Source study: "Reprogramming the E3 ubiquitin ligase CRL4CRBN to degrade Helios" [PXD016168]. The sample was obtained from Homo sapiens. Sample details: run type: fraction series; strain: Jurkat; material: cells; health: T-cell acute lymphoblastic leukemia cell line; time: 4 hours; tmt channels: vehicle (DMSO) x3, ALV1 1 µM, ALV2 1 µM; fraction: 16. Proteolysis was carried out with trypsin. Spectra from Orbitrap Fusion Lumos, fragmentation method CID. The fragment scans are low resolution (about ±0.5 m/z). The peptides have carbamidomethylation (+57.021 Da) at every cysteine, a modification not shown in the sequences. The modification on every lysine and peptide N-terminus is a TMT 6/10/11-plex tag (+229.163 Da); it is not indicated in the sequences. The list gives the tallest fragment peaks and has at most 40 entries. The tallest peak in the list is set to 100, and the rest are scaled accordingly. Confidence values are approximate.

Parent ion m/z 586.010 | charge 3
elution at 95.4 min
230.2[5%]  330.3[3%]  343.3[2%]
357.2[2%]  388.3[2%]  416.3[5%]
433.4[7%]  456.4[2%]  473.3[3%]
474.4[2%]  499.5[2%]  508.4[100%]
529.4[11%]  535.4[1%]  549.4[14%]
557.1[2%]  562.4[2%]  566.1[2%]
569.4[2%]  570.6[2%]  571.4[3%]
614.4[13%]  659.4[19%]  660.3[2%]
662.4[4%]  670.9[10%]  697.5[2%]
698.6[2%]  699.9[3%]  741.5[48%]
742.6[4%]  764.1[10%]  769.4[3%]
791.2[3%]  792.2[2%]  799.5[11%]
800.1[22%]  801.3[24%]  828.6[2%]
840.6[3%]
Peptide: WLPDVTRPEGK (very strong, 99%)
Bond coverage: 7 of 10
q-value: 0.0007
From protein: Histone-binding protein RBBP4 (RBBP4, Q09028)
Position in protein: 49-59
Taxon: Homo sapiens
Cleavage: one end was not made by the enzyme
Stretches of unproven order: T6-R7, P8-E9, G10-K11
Identified fragments:
m/z 433.4: y2
m/z 659.4: y4
m/z 330.3: y4^2
m/z 508.4: y7^2
m/z 566.1: y8^2
m/z 614.4: y9^2
m/z 670.9: y10^2
m/z 529.4: b2
m/z 741.5: b4
m/z 840.6: b5
m/z 549.4: b7^2
m/z 660.3: y4 isotope
m/z 742.6: b4 isotope